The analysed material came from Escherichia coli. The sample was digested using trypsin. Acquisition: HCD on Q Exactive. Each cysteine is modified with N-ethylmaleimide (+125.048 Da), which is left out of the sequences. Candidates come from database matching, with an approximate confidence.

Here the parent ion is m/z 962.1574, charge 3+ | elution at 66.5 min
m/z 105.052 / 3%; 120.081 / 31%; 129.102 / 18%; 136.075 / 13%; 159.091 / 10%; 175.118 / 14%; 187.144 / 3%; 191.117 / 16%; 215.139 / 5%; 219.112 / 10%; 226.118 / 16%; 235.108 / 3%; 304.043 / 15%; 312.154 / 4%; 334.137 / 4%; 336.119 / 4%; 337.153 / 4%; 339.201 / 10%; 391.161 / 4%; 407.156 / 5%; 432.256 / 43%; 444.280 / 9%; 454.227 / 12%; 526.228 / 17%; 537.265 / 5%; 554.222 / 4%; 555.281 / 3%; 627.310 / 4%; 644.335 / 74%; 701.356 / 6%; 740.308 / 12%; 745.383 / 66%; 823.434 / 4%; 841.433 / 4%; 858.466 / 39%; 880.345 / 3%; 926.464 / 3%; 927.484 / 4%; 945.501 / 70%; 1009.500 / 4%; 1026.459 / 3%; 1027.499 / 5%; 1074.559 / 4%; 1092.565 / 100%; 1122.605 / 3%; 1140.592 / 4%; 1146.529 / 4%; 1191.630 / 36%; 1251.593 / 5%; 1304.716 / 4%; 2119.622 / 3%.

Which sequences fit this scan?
{"AFDGYWGTKPQIDTLVFSITPDASVR": "firm, 99%"}

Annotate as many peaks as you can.
y10 = 1092.565, y6 = 644.335, y9 = 945.501, y7 = 745.383, y4 = 432.256, y8 = 858.466, y11 = 1191.630, immonium F = 120.081, a5 = 526.228, a2 = 191.117, PQ internal = 226.118, y1 = 175.118, immonium Y = 136.075, b6 = 740.308, PQID internal = 454.227, b2 = 219.112, immonium W = 159.091, PQI internal = 339.201, TL internal = 215.139, b11 = 1251.593, y10-H2O = 1074.559, b5 = 554.222, b4 = 391.161, y9-H2O = 927.484, b3 = 334.137, y12 = 1304.716, DGY internal = 336.119, y6-NH3 = 627.310, y8-NH3 = 841.433, FS internal = 235.108, TL-CO internal = 187.144, b9 = 1026.459

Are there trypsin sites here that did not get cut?
Zero.